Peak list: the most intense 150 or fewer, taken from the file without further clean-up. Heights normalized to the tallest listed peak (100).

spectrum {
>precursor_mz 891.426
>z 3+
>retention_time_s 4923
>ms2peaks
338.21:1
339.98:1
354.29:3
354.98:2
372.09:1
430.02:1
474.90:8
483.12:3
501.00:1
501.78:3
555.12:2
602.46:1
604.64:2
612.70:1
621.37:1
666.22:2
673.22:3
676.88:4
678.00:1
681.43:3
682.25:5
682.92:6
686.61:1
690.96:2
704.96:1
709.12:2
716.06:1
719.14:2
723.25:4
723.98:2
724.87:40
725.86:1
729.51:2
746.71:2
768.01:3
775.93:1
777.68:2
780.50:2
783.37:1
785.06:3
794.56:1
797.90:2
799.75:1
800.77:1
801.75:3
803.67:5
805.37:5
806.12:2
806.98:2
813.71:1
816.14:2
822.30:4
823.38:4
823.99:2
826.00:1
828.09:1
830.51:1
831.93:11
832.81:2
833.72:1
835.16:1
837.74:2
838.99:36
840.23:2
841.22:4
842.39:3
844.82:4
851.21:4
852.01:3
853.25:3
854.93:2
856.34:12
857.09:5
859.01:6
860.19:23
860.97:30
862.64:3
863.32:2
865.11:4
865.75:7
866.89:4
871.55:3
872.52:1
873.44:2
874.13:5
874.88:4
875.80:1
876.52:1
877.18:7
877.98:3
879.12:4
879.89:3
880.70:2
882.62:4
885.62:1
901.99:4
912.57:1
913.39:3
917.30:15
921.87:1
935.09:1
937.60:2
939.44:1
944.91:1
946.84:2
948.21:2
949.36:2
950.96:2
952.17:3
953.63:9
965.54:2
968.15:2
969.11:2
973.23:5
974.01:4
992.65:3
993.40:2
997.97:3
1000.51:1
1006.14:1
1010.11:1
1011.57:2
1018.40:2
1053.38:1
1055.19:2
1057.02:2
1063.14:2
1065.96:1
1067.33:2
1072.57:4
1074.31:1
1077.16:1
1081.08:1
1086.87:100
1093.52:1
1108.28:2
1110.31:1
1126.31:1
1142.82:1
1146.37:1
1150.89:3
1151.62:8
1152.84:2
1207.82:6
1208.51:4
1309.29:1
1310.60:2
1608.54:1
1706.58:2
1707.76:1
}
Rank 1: EELEPELLGGPREDC(+57.02)PGAGGTAVYR (confidence 0.98)
Modified residues: carbamidomethylation on C15; Formula: C113H178N32O41S; Share of listed intensity explained: 37%; Species: Mus musculus; Measured neutral mass: 2671.256 Da
Fragment annotation: 666.22: y6, 723.25: y7, 474.90: y10++, 676.88: y13++, 803.67: y15++, 831.93: y16++, 860.19: y17++, 917.30: y18++, 1086.87: y21++, 724.87: y21+++, 1207.82: y23++, 953.63: b8, 483.12: b4-H2O

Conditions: The sample was sourced from Mus musculus. Proteolysis: trypsin. How were the ions fragmented? By CID. Fragment m/z values are accurate only to about 0.5.